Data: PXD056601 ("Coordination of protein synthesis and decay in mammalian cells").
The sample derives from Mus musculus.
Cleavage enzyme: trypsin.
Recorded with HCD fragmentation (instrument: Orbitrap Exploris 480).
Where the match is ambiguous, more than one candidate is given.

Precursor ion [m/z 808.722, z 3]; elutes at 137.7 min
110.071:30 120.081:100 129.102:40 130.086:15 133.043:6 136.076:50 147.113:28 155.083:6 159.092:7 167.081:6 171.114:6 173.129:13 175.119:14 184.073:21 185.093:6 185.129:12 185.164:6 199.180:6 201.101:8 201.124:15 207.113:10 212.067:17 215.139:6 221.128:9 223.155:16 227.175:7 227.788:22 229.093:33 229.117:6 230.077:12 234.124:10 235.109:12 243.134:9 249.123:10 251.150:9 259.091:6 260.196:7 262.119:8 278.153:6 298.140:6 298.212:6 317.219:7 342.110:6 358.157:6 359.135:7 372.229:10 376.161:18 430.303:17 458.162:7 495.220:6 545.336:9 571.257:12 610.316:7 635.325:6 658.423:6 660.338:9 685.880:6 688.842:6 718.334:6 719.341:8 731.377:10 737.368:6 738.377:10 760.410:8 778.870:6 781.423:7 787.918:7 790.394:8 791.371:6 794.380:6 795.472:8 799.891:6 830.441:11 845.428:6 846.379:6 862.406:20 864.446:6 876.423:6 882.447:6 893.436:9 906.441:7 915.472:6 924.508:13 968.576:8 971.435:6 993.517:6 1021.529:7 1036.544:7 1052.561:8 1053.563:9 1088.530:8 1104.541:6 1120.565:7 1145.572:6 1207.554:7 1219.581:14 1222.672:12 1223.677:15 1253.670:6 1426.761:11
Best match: NNFSDTGNFGFGIQ(deam)EHIDLGIK [0.40]; or NNFSDTGNFGFGIQEHIDLGIK with an M+1 precursor [0.40]; or NNFSDTGN(deam)FGFGIQEHIDLGIK [0.15]
From protein: Large ribosomal subunit protein uL5 (Rpl11, Q9CXW4); Species: Mus musculus; Neutral mass: 2423.144 Da
Fragment annotation (first sequence): 110.071 -> imm H, 120.081 -> imm F, 129.102 -> y_1-H2O, 130.086 -> y_1-NH3, 147.113 -> y_1, 201.101 -> a_2, 212.067 -> b_2-NH3, 229.093 -> b_2, 260.196 -> y_2, 262.119 -> int(GFG), 317.219 -> y_3, 358.157 -> b_3-H2O, 359.135 -> b_3-NH3, 376.161 -> b_3, 430.303 -> y_4, 495.220 -> int(EHID), 545.336 -> y_5, 658.423 -> y_6, 685.880 -> y_12 2+, 787.918 -> y_14 2+, 795.472 -> y_7, 864.446 -> y_16-H2O 2+, 915.472 -> y_17-NH3 2+, 924.508 -> y_8, 1036.544 -> y_9-NH3, 1053.563 -> y_9, 1223.677 -> y_11